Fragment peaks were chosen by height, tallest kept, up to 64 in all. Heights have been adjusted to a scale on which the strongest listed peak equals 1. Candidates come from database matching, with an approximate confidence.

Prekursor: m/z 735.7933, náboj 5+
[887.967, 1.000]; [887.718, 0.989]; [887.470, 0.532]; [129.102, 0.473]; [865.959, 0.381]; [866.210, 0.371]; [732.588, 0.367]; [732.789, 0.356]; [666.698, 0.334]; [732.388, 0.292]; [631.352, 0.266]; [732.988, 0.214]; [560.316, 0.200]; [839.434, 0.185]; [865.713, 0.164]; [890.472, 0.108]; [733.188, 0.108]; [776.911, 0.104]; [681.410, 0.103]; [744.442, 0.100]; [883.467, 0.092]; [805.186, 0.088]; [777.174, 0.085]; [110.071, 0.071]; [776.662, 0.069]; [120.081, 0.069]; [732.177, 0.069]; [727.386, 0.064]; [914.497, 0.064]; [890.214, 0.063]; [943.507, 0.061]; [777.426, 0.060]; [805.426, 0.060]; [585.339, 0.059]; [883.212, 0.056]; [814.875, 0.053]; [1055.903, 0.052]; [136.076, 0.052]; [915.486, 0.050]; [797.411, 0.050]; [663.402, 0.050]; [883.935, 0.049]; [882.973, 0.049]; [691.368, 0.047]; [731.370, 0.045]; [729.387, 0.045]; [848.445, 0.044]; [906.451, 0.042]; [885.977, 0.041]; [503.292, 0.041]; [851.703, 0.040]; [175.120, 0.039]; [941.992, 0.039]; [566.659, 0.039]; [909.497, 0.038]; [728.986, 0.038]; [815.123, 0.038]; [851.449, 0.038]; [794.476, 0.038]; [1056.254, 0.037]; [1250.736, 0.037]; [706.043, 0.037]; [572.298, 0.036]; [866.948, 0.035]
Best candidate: KSGGELPTQLFRFTDQGDRDITIRPELTASLGR (prob. 60%)
Measured neutral mass: 3673.930 Da
Interpreted peaks:
* 120.081 = F immonium
* 175.120 = y1
* 503.292 = y5
* 566.659 = y15^3+
* 572.298 = b6
* 666.698 = y18^3+
* 732.177 = precursor-18^5+
* 732.388 = precursor-17^5+
* 732.588 = precursor-17^5+ isotope
* 732.789 = precursor-17^5+ 2nd isotope
* 732.988 = precursor-17^5+ 3rd isotope
* 839.434 = b15^2+
* 943.507 = y9

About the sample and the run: The sample originates from Akkermansia muciniphila ATCC BAA-835. Recorded for this sample: strain: MucT (ATCC BAA-835); material: cells; medium: basal medium; treatment: vehicle control; time: 21 h. Digestion was done with trypsin. Data were collected with HCD fragmentation on Orbitrap Exploris 480.